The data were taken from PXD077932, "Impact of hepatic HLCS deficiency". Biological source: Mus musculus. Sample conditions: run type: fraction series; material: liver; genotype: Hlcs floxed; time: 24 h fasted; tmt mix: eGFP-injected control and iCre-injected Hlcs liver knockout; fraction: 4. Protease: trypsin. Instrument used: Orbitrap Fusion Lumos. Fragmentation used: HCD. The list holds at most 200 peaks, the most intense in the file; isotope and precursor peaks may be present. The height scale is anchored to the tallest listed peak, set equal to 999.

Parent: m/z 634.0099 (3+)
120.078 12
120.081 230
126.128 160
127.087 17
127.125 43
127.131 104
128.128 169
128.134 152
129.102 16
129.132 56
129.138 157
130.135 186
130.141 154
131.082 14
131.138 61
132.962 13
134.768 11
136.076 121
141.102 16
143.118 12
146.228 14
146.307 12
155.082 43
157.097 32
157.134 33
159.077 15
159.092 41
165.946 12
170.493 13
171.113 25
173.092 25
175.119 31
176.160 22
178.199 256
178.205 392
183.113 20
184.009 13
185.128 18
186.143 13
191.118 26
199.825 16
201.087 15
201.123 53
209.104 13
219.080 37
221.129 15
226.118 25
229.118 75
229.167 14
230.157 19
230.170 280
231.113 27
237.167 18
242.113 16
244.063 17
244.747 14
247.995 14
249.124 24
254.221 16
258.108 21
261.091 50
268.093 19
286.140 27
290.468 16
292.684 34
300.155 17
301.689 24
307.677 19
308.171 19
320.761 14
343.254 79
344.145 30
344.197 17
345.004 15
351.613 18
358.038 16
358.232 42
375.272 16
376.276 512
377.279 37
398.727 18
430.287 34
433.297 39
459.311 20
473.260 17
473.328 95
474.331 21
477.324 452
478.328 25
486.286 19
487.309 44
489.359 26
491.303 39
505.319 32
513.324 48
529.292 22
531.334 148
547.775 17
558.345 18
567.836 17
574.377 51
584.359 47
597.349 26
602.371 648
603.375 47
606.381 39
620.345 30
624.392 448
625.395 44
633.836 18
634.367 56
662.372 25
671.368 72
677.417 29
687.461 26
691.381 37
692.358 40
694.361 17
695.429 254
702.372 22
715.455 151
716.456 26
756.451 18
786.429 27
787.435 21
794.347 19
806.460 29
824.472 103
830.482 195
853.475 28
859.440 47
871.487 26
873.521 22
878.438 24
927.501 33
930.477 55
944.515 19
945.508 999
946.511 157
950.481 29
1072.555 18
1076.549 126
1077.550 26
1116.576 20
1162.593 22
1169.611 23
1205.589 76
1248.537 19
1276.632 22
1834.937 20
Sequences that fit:
1. (tmt)-ISTAIDDMEAFTK(tmt): 0.99
Elemental formula: C78[13C]8H140N16[15N]2O27S | Explained intensity: 71% | Neutral mass: 1899.008 Da | Residues the ladder does not order: none
Peak identities: 945.508 is b7, 602.371 is b4, 376.276 is y1, 477.324 is y2, 624.392 is y3, 230.170 is cleaved tag, 695.429 is y4, 120.081 is imm(F), 830.482 is b6, 130.135 is reporter ion, 128.128 is reporter ion, 126.128 is reporter ion, 946.511 is b7 isotope, 129.138 is reporter ion, 130.141 is reporter ion, 128.134 is reporter ion, 715.455 is b5, 531.334 is b3, 1076.549 is b8, 127.131 is reporter ion, 824.472 is y5, 343.254 is b1, 1205.589 is b9, 229.118 is int. ID, 131.138 is reporter ion, 129.132 is reporter ion, 201.123 is int. ID-28, 574.377 is a4, 261.091 is int. ME, 513.324 is b3-18, 584.359 is b4-18, 603.375 is b4 isotope, 625.395 is y3 isotope, 155.082 is int. TA-18, 127.125 is reporter ion, 606.381 is y3-18, 377.279 is y1 isotope, 430.287 is b2, 157.134 is int. AI-28, 927.501 is b7-18, 344.145 is int. IDD, 677.417 is y4-18, 806.460 is y5-18, 231.113 is int. FT-18, 1077.550 is b8 isotope, 687.461 is a5, 716.456 is b5 isotope, 478.328 is y2 isotope, 173.092 is int. TA, 249.124 is int. FT, 1276.632 is b10, 459.311 is y2-18, 230.157 is y2-18^2, 185.128 is int. AI, 300.155 is int. AID, 221.129 is int. FT-28, 201.087 is int. EA